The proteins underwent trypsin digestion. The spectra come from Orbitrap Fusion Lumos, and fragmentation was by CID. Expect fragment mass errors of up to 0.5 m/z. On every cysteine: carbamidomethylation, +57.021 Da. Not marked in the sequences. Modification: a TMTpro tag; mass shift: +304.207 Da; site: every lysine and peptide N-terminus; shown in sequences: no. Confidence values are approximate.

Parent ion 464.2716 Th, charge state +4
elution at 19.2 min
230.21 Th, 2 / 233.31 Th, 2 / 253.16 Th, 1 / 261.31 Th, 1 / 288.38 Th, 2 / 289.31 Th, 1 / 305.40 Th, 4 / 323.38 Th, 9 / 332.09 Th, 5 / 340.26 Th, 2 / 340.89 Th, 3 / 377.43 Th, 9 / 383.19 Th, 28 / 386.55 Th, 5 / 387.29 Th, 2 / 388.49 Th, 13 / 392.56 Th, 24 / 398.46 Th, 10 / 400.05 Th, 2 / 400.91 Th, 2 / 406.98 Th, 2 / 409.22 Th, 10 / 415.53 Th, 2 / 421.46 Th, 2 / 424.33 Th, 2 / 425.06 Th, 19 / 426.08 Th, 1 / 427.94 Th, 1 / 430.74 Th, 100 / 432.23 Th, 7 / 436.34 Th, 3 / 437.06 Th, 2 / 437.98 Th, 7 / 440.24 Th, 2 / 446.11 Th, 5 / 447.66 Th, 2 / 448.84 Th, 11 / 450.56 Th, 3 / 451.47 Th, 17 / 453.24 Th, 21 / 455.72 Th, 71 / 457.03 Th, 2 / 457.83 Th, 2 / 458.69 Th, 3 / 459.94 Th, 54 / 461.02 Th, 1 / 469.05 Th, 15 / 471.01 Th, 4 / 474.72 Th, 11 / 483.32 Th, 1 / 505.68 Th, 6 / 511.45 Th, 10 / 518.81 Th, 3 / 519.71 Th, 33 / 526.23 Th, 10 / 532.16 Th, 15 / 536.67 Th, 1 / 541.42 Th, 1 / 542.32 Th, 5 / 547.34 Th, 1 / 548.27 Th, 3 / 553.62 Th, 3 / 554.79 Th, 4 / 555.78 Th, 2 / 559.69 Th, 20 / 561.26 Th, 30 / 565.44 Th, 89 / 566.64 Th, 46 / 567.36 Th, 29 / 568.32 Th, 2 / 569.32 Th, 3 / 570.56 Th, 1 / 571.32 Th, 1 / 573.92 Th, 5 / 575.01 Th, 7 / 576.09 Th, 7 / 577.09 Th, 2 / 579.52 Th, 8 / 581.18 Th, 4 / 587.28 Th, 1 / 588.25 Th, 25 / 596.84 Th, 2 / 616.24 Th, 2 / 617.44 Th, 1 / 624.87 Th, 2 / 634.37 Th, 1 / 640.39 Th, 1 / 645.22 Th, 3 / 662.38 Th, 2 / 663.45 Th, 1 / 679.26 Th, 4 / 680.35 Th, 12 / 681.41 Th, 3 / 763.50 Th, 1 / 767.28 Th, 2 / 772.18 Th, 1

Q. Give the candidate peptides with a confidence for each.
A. M(ox)INSLPIEANK (confidence 85%) / something unlisted (confidence 15%)

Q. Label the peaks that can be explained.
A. {"565.44": "y2 or b2", "459.94": "parent-H2O 4+", "588.25": "y8 2+", "451.47": "y1", "579.52": "y8-H2O 2+", "424.33": "a1"}

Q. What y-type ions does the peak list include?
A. y1 and y8.

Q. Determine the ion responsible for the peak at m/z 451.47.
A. m/z 451.47 is labelled y1, which refers to the last residue (K), charge 1+.